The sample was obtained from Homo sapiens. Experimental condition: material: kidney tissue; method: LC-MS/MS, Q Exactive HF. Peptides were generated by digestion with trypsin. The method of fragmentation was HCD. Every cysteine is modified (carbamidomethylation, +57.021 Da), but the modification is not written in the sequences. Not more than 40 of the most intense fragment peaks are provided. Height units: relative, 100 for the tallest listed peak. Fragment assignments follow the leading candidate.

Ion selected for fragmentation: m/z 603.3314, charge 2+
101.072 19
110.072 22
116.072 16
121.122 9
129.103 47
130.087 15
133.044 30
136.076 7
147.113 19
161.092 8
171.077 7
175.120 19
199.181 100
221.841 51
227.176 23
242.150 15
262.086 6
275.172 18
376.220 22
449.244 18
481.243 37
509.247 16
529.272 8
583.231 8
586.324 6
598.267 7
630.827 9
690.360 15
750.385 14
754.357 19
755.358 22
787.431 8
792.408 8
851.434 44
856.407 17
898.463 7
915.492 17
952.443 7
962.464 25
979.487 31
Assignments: 147.11 = y1 | 275.17 = y2 | 376.22 = y3 | 750.39 = y6 | 851.43 = y7 | 979.49 = y8 | 227.18 = b2 | 129.10 = y1-H2O | 130.09 = y1-NH3 | 586.32 = y5-NH3 | 787.43 = y7-CH4SO | 915.49 = y8-CH4SO | 962.46 = y8-NH3 | 481.24 = y8-H2O++ | 199.18 = a2 | 242.15 = int. LQ | 262.09 = int. M(ox)N | 101.07 = immonium Q
Peptide call: LLQTM(ox)NLTQK - high
PTMs: oxidation on M5 | Chemical formula: C51H92N14O17S | Precursor mass error: -0.3 ppm | Source protein: WASH complex subunit 4 (WASHC4, Q2M389) | Location: 1102-1111 | Neutral mass: 1204.648 Da